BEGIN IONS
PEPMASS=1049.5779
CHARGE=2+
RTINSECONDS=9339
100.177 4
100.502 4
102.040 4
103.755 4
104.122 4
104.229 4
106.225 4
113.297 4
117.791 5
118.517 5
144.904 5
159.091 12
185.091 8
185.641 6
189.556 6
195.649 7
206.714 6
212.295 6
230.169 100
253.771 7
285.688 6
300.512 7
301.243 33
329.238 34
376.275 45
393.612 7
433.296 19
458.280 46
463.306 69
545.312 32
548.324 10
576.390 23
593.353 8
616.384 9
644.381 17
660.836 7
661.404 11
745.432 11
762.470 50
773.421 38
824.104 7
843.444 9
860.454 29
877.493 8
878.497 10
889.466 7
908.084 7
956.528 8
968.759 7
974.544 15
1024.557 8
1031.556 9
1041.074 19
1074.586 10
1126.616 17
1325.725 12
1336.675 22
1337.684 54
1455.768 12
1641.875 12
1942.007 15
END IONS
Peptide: (tmt)-VESVESLTFDWISK(tmt) (confidence 0.99)
Monoisotopic mass: 2097.1400 Da
Precursor mass error: +0.6 ppm
Share of listed intensity explained: 61%
Cleavages seen: 12 of 13
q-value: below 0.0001
Protein match: EGF-like domain-containing protein (LRP2, A0ABI8A380)
Taxon: Felis catus
Observed mass: 2097.141 Da
Order not shown by the fragments: L7-T8
Annotated peaks: 159.091 is immonium W, 230.169 is whole tag, 301.243 is a1, 329.238 is b1, 376.275 is y1, 458.280 is b2, 463.306 is y2, 545.312 is b3, 576.390 is y3, 616.384 is a4, 644.381 is b4, 745.432 is a5, 762.470 is y4, 773.421 is b5, 860.454 is b6, 877.493 is y5, 1024.557 is y6, 1074.586 is b8, 1325.725 is y9, 1336.675 is b10

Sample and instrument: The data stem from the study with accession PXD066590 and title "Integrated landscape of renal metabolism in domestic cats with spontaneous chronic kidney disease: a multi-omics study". Sample species: Felis catus. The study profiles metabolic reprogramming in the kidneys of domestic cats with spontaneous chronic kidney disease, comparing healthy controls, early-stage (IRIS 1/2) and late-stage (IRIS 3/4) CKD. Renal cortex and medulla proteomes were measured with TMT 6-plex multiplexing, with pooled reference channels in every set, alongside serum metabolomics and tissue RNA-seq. Sample conditions: material: kidney cortex. The protease here was trypsin. The instrument used was Orbitrap Fusion Lumos.